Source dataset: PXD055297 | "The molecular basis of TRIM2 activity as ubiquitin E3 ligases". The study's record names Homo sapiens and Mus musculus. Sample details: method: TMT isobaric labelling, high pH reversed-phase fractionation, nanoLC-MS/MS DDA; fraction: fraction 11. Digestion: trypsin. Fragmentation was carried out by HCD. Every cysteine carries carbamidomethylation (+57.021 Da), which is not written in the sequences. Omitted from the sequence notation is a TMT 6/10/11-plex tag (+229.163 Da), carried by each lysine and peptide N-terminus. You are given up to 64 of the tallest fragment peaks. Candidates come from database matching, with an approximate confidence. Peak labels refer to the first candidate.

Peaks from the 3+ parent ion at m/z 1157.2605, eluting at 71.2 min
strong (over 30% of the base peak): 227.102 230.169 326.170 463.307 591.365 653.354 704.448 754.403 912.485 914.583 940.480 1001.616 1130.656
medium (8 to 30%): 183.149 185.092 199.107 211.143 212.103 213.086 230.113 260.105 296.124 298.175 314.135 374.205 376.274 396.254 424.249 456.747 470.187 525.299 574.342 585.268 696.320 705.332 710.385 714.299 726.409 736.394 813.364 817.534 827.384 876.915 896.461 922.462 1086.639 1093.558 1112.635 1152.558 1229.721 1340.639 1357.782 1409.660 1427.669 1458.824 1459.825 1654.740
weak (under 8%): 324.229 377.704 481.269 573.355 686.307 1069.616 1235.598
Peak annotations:
  376.27 y(1)
  463.31 y(2)
  591.37 y(3)
  704.45 y(4)
  817.53 y(5)
  914.58 y(6)
  1001.62 y(7)
  1130.66 y(8)
  1229.72 y(9)
  1357.78 y(10)
  1458.82 y(11)
  424.25 b(2)
  525.30 b(3)
  653.35 b(4)
  754.40 b(5)
  377.70 b(5)++
  940.48 b(6)
  1152.56 b(8)
  1340.64 b(10)
  1427.67 b(11)
  827.38 b(13)++
  876.92 b(14)++
  573.36 y(3)-H2O
  574.34 y(3)-NH3
  736.39 b(5)-H2O
  922.46 b(6)-H2O
  1235.60 b(9)-H2O
  1409.66 b(11)-H2O
  705.33 b(11)-H2O++
  396.25 a(2)
  726.41 a(5)
  912.49 a(6)
  183.15 int. PL-CO
  185.09 int. SP
  199.11 int. PE-CO
  211.14 int. PL
  212.10 int. TQ-H2O
  213.09 int. PD
  227.10 int. PE
  230.11 int. TQ
  260.11 int. MQ
  296.12 int. PDT-H2O
  298.18 int. SPL
  314.14 int. PDT
  324.23 int. PLL
  326.17 int. PEV
  585.27 int. PEVMQ
  230.17 tag ion
  1459.83 y(11) iso1
Candidates:
1) GHTQTWPDTSSPEVMQTQVESPLLQSK (prob. 0.99)
Elemental formula: C145[13C]8H243N37[15N]2O50S | Monoisotopic mass: 3468.7601 Da | Precursor error: -0.1 ppm | Matched intensity: 88% | Cleavages seen: 21 of 26 | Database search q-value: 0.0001 | Source protein: Serine/arginine repetitive matrix protein 2 (Srrm2, Q8BTI8) | Precursor neutral mass: 3468.760 Da